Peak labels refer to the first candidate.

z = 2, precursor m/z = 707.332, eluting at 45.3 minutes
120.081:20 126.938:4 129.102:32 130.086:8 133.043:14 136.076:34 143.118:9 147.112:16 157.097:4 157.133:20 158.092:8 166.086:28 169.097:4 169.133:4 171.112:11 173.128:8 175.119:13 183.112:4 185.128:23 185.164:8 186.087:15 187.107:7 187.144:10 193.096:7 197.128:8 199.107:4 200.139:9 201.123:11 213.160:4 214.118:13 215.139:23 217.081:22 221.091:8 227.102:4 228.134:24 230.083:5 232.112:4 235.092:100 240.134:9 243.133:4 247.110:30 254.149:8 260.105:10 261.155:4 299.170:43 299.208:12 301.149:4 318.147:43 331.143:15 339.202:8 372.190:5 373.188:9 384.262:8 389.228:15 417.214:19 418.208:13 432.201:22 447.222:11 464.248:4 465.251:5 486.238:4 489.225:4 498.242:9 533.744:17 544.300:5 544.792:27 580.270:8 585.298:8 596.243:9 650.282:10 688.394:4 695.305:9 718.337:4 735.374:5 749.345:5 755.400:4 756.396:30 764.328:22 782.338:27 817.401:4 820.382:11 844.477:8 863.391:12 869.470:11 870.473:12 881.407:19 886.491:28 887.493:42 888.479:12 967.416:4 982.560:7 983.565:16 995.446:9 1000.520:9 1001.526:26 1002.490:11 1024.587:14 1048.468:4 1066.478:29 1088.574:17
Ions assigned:
y2 +TD 235.092
b2 +VM[+15.9949] 247.110
b3 +A 318.147
b4 +V 417.214
b6 +YD 695.305
b7 +S 782.338
b8 +V 881.407
b9 +N 995.446
b10 +A 1066.478
y2-H2O 217.081
b2-CH4SO 183.112
b3-CH4SO 254.149
b7-CH4SO 718.337
b7-H2O 764.328
b8-CH4SO 817.401
b8-H2O 863.391
b10-CH4SO 1002.490
b10-H2O 1048.468
internal-NAI 299.170
internal-SVN 301.149
internal-SVNA 372.190
immonium Y 136.076
Best candidate: VM[+15.9949]AVYDSVNAITD
Assignment confidence: near certain
PTMs: oxidation on M2
Molecular formula: C60H96N14O23S
Theoretical neutral mass: 1412.6493 Da
Explained intensity: 34%
Backbone bonds with an ion: 9 of 12
Neutral mass: 1412.649 Da
Termini: one end was not made by the enzyme

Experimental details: The sample was digested using trypsin. Peptides were fragmented with HCD.